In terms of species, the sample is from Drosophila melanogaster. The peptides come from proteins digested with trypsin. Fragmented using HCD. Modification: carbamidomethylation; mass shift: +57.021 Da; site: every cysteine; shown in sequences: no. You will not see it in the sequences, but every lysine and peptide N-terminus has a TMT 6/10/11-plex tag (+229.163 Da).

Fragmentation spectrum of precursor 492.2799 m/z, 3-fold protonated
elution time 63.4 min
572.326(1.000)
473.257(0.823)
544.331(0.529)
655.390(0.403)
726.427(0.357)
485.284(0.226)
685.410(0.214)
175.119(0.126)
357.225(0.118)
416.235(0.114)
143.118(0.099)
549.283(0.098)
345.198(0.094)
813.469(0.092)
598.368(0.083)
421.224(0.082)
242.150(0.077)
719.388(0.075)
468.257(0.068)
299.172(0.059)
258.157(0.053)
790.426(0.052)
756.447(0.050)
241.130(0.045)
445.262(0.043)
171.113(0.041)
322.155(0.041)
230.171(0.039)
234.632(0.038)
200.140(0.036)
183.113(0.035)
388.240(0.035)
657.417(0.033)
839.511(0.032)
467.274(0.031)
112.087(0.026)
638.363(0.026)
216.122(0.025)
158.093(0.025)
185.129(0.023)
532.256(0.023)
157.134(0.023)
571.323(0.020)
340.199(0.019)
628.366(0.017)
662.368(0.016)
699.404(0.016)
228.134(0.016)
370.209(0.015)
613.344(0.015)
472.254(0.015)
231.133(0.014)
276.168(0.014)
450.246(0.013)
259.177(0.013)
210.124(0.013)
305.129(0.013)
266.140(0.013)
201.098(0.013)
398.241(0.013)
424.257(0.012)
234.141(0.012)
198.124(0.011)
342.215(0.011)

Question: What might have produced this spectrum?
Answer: {"DAGVIAGLQVM[Oxidation]R": "very high, 99%"}

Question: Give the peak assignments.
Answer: imm. R-NH3 at 112.087 | internal GL-CO at 143.118 | internal IA-CO at 157.134 | y1-NH3 at 158.093 | internal GL at 171.113 | y1 at 175.119 | internal IA at 185.129 | internal QV-CO at 200.140 | internal QV at 228.134 | whole tag at 230.171 | internal LQ at 242.150 | y2-CH4SO at 258.157 | internal GLQ at 299.172 | y2-NH3 at 305.129 | y2 at 322.155 | b1 at 345.198 | y3-CH4SO at 357.225 | internal AGLQ at 370.209 | a2 at 388.240 | internal GLQV at 398.241 | b2 at 416.235 | y3 at 421.224 | a3 at 445.262 | b3 at 473.257 | y4-CH4SO at 485.284 | y4-NH3 at 532.256 | a4 at 544.331 | y4 at 549.283 | b4 at 572.326 | y5-CH4SO at 598.368 | y6-CH4SO at 655.390 | a5 at 657.417 | y5 at 662.368 | b5 at 685.410 | y6 at 719.388 | y7-CH4SO at 726.427 | b6 at 756.447 | y7 at 790.426 | b7 at 813.469 | y8-CH4SO at 839.511